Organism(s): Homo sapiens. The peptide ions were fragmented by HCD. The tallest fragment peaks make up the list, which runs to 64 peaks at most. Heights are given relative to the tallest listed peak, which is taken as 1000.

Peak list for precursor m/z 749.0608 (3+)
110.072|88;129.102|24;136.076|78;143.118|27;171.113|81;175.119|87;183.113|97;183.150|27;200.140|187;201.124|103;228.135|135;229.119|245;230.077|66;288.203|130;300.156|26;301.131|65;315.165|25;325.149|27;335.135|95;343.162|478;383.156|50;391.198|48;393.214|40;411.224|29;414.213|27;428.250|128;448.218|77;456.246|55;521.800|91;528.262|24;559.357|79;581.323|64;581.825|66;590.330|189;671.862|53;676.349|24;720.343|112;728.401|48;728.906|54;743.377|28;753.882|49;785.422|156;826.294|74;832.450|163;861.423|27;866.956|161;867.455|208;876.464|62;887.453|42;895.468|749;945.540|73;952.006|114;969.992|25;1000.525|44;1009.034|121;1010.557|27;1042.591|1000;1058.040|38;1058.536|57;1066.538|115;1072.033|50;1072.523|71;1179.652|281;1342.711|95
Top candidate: LDNLGYNLYHPLGSELASIR
Match probability: 99%
Theoretical neutral mass: 2244.1539 Da
Precursor error: +3.0 ppm
Bond coverage: 14 of 19
Protein match: Plasmalemma vesicle-associated protein (PLVAP, Q9BX97)
Location: 250-269
Taxon: Homo sapiens
Observed mass: 2244.161 Da
Residues the ladder does not order: L1-D2, G13-E15, L16-S18
Fragment assignments: 110.072: imm H; 136.076: imm Y; 143.118: internal LG-CO; 171.113: internal LG; 175.119: y_1; 200.140: internal NL-CO; 201.124: a_2; 228.135: internal NL; 229.119: b_2; 230.077: internal DN; 288.203: y_2; 301.131: internal YH; 315.165: a_3; 325.149: b_3-H2O; 335.135: internal GYN; 343.162: b_3; 391.198: internal YNL; 414.213: internal LYH; 428.250: a_4; 448.218: internal NLGY; 456.246: b_4; 521.800: y_10++; 559.357: y_5; 581.323: y_11-H2O++; 581.825: y_11-H2O++ isotope; 590.330: y_11++; 671.862: y_12++; 728.401: y_13++; 728.906: y_13++ isotope; 743.377: parent-NH3+++; 785.422: y_14++; 832.450: y_8; 866.956: y_15++; 867.455: y_15++ isotope; 895.468: y_16++; 945.540: y_9; 952.006: y_17++; 1000.525: y_18-NH3++; 1009.034: y_18++; 1042.591: y_10; 1058.040: y_19-NH3++; 1058.536: y_19-NH3++ isotope; 1179.652: y_11; 1342.711: y_12